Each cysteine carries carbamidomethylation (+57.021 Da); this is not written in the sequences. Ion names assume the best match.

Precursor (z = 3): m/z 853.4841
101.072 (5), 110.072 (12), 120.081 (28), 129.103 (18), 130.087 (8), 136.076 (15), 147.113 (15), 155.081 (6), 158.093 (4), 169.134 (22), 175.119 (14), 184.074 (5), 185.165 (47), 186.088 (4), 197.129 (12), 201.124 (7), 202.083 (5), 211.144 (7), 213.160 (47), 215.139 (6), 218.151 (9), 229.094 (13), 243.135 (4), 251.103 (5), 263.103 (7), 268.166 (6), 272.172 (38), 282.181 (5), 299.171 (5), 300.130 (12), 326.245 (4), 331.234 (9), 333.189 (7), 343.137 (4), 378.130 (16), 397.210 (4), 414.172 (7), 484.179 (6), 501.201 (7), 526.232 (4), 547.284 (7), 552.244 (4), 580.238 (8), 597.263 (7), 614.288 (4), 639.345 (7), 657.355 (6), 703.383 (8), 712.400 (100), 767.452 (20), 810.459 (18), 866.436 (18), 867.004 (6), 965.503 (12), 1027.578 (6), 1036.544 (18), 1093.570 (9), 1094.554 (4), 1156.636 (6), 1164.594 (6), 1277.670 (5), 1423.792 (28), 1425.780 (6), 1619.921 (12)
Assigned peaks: y1 +K at 147.113, y2 +A at 218.151, y3 +L at 331.234, y6 +PND at 657.355, y9 +TLR at 1027.578, y10 +E at 1156.636, y13 +PGL at 1423.792, y13(2+) at 712.400, y15 +PV at 1619.921, y15(2+) at 810.459, y16(2+) +L at 867.004, b2 +IV at 213.160, b3 +L at 326.245, y1-H2O at 129.103, y1-NH3 at 130.087, y2-NH3 at 201.124, y6-H2O at 639.345, a2 at 185.165, int. PG at 155.081, int. NA-CO at 158.093, int. PV-CO at 169.134, int. SN-H2O at 184.074, int. NA at 186.088, int. PV at 197.129, int. SN at 202.083, int. LP at 211.144, int. TL at 215.139, int. NN at 229.094, int. LE at 243.135, int. PGL at 268.166, int. ALP at 282.181, int. NAL at 299.171, int. NNA at 300.130, int. NNN at 343.137, int. PGLE at 397.210, int. NNNA at 414.172
Interpretation: IVLSNNNALPVPGLETLRPNDLAK
Assignment confidence: 0.90
Modified residues: none
Formula: C113H192N32O35
Calculated monoisotopic mass: 2557.4228 Da
Precursor mass error: +3.0 ppm
Explained intensity: 62%
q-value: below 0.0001
Precursor neutral mass: 2557.430 Da
Order taken from the database: I1-V2, S4-A8, P10-V11, P12-L14, T16-R18, P19-D21

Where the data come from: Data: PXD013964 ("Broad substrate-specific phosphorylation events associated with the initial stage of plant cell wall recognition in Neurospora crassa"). The analysed material came from Neurospora crassa. Sample details: strain: FGSC 2489; genotype: wild type; medium: Vogel's salts, pre-grown on 2% sucrose; treatment: D-galacturonic acid + L-rhamnose; dose: 1 mM each; time: 2 minute. Cleavage enzyme: trypsin. MS used: Q Exactive.